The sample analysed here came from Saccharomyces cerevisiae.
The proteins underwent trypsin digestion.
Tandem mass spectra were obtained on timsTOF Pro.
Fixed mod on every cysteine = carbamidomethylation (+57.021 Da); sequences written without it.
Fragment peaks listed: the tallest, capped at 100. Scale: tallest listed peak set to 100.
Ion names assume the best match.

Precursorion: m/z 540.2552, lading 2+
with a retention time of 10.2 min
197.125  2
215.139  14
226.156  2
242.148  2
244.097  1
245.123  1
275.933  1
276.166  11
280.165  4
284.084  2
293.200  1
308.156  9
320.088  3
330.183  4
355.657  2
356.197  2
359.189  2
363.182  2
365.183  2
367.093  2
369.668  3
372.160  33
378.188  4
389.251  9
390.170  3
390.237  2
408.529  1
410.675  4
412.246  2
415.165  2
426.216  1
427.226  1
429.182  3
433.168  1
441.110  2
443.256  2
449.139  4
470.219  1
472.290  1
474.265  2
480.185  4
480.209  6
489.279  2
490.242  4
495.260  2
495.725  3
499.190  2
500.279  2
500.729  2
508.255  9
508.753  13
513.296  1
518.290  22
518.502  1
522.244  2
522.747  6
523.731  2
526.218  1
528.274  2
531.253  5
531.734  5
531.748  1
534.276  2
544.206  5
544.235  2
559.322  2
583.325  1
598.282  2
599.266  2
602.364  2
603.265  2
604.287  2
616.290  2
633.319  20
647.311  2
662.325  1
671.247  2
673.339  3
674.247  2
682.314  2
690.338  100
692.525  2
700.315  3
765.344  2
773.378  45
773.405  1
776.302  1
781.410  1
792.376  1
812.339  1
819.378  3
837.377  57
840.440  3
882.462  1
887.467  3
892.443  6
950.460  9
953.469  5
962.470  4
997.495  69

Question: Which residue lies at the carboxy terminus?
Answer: It is arginine (R).

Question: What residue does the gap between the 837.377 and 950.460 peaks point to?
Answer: Measured gap 113.083 versus residue mass 113.084: a match to leucine or isoleucine (L/I).

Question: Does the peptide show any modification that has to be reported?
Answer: Yes, report oxidation on M3.

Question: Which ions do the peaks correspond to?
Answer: [(276.166, "y2 +TR"), (389.251, "y3 +L"), (518.290, "y4 +E"), (633.319, "y5 +D"), (690.338, "y6 +G"), (837.377, "y7 +M(ox)"), (950.460, "y8 +L"), (390.170, "b3 +ELM(ox)"), (500.279, "y4-H2O"), (616.290, "y5-NH3"), (308.156, "y5-H2O^2"), (773.378, "y7-CH4SO"), (819.378, "y7-H2O"), (410.675, "y7-NH3^2"), (372.160, "b3-H2O"), (429.182, "b4-H2O"), (544.206, "b5-H2O"), (215.139, "a2"), (508.255, "precursor-CH4SO^2"), (531.253, "precursor-H2O^2"), (531.748, "precursor-NH3^2"), (320.088, "int M(ox)GD")]

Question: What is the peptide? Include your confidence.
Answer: ELM(ox)GDELTR [0.99]

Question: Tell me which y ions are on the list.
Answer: y2, y3, y4, y5, y6, y7 and y8.

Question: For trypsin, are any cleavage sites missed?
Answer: No.